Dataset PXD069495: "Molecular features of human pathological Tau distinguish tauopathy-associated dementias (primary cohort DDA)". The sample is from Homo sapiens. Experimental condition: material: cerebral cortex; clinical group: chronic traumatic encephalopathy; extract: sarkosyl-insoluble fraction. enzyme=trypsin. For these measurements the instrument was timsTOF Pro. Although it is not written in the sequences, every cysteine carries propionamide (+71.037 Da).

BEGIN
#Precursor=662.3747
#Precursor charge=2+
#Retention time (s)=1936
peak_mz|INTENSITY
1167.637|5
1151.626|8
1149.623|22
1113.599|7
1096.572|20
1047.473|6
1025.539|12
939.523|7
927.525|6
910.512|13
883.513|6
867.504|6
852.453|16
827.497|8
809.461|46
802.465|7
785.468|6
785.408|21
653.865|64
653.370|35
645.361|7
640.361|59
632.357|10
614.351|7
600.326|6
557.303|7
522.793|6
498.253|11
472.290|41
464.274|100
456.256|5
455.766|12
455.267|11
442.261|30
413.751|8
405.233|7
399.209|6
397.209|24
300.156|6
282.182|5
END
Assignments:
ion	m/z
b3	282.18
int LAD	300.16
b4	397.21
y7-NH3++	405.23
y7++	413.75
y4-NH3	455.27
y8-NH3++	455.77
int TPTR	456.26
y8++	464.27
y4	472.29
b5	498.25
y10++	557.30
precursor-H2O++	653.37
precursor-NH3++	653.87
y7-NH3	809.46
b8	852.45
y8-NH3	910.51
y8	927.53
y9-NH3	1025.54
y10-NH3	1096.57
y10	1113.60
b11	1149.62
Possible peptides:
1. PLADTPTRPVTR (near certain, 99%)
Theoretical neutral mass: 1322.7306 Da | Bond coverage: 6 of 11 | Species: Homo sapiens | Neutral mass: 1322.735 Da | Specificity: one end was not made by the enzyme